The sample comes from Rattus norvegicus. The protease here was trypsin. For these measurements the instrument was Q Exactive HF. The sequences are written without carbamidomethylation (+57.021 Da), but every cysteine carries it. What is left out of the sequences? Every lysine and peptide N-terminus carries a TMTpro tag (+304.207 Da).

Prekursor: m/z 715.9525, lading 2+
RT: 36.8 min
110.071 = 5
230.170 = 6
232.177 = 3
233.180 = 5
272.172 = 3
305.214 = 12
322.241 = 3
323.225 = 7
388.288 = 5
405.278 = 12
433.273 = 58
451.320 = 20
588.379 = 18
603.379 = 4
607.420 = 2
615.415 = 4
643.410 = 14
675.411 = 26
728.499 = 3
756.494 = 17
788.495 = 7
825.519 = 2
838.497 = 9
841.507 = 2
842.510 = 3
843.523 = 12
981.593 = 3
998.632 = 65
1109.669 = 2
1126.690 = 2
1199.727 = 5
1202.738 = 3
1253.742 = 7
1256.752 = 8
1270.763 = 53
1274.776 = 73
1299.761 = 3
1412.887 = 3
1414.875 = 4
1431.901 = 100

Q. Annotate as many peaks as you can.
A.
* 998.632 = y6
* 433.273 = b1
* 675.411 = y3
* 451.320 = y1
* 588.379 = y2
* 756.494 = b4
* 643.410 = b3
* 843.523 = b5
* 405.278 = a1
* 305.214 = whole tag
* 788.495 = y4
* 110.071 = imm. H
* 615.415 = a3
* 728.499 = a4
* 825.519 = b5-H2O

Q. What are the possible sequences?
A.
#1 QPLLSHK [99%]

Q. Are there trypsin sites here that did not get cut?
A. Missed cleavages: none.

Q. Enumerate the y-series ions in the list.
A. y1, y2, y3, y4 and y6.